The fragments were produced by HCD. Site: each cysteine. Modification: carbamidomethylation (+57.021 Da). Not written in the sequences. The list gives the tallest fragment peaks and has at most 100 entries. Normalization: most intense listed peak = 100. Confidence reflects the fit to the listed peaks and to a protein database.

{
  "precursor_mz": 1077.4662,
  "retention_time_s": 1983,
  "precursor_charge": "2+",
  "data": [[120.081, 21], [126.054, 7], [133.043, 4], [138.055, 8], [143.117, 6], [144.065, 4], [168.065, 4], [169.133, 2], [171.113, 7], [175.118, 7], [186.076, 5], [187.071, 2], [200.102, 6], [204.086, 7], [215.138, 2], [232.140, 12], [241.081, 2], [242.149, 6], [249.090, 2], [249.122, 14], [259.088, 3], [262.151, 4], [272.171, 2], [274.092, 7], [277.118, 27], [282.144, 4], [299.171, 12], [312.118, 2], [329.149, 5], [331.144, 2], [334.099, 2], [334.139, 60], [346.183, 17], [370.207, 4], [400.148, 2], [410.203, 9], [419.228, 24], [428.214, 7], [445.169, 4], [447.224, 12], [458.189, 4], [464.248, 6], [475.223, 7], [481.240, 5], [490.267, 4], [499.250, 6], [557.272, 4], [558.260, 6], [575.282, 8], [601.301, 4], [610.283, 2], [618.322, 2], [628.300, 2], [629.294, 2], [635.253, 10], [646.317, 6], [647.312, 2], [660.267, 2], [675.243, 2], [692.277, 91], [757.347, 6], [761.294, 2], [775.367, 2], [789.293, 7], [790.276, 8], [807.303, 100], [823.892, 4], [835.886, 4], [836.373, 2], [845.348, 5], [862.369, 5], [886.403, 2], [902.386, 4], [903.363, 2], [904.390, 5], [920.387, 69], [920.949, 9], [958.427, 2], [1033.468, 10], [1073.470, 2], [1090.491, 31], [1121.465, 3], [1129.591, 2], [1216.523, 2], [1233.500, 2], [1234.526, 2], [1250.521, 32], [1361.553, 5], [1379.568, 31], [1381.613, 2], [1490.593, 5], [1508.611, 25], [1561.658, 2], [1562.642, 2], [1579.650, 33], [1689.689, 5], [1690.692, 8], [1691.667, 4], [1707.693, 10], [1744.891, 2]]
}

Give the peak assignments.
175.118 (y1) | 232.140 (y2) | 346.183 (y3) | 475.223 (y4) | 635.253 (y5) | 692.277 (y6) | 807.303 (y7) | 920.387 (y8) | 1033.468 (y9) | 1090.491 (y10) | 1250.521 (y11) | 1379.568 (y12) | 1508.611 (y13) | 1579.650 (y14) | 1707.693 (y15) | 277.118 (b2) | 334.139 (b3) | 447.224 (b4) | 575.282 (b5) | 646.317 (b6) | 775.367 (b7) | 904.390 (b8) | 1121.465 (b10) | 1234.526 (b11) | 675.243 (y6-17) | 789.293 (y7-18) | 790.276 (y7-17) | 902.386 (y8-18) | 903.363 (y8-17) | 1073.470 (y10-17) | 1233.500 (y11-17) | 1361.553 (y12-18) | 1490.593 (y13-18) | 1689.689 (y15-18) | 1690.692 (y15-17) | 845.348 (y15-18^2) | 557.272 (b5-18) | 558.260 (b5-17) | 628.300 (b6-18) | 629.294 (b6-17) | 757.347 (b7-18) | 886.403 (b8-18) | 1216.523 (b11-18) | 249.122 (a2) | 419.228 (a4) | 618.322 (a6) | 143.117 (int(GL-28)) | 171.113 (int(GL)) | 187.071 (int(EG)) | 200.102 (int(QA)) | 242.149 (int(LQ)) | 299.171 (int(GLQ)) | 331.144 (int(CGI)) | 370.207 (int(GLQA)) | 428.214 (int(EGLQ)) | 458.189 (int(QAEE)) | 120.081 (imm(F)) | 133.043 (imm(C(cam)))

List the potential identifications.
FEGLQAEECGILN[Deamidated]GCENGR (near certain, 99%)

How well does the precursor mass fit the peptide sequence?
Calculation gives m/z 1077.4650, hence an error of +1.2 ppm.

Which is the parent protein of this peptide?
Latent-transforming growth factor beta-binding protein 2 (LTBP2, Q14767), residues 1729 to 1747.

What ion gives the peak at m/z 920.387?
It is y8 at m/z 920.387: the last 8 residues (LNGCENGR), charge 1+.